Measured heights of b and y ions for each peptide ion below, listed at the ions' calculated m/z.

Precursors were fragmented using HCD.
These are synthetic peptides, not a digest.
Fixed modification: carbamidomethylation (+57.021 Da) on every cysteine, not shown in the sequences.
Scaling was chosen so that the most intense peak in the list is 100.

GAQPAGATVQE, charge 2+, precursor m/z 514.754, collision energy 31
129.066 54 b2
148.060 65 y1
257.124 62 b3
276.119 73 y2
354.177 12 b4
375.187 11 y3
425.214 11 b5
476.235 10 y4
482.236 12 b6
553.273 26 b7
654.321 25 b8
753.389 17 b9
772.384 100 y8

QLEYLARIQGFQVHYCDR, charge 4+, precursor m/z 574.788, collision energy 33
175.119 30 y1
242.150 7 b2
290.146 3 y2
371.193 2 b3
375.653 60 y5^2
425.187 12 y6^2
450.177 23 y3
489.217 4 y7^2
526.925 8 y12^3
550.604 57 y13^3
562.751 3 y8^2
588.298 61 y14^3
591.261 10 y9^2
613.240 100 y4
642.653 46 y15^3
655.291 1 y10^2
685.667 35 y16^3
711.833 4 y11^2
750.299 79 y5
825.402 11 y13^2
849.367 28 y6
874.478 3 b7
881.944 15 y14^2
963.476 5 y15^2
977.426 8 y7
987.562 1 b8
1027.997 1 y16^2
1181.516 3 y9

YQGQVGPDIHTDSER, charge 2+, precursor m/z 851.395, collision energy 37
175.119 23 y1
292.129 63 b2
349.151 25 b3
391.194 43 y3
477.209 17 b4
506.221 14 y4
563.760 10 y10^2
607.268 14 y5
744.327 35 y6
857.411 55 y7
972.438 5 y8
1069.491 41 y9
1126.512 100 y10
1225.581 34 y11
1410.661 24 y13

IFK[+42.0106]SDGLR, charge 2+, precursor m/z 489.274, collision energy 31
175.119 6 y1
261.160 9 b2
345.224 29 y3
359.198 12 y6^2
431.265 8 b3
432.732 34 y7^2
460.251 9 y4
547.283 74 y5
717.389 100 y6
864.457 49 y7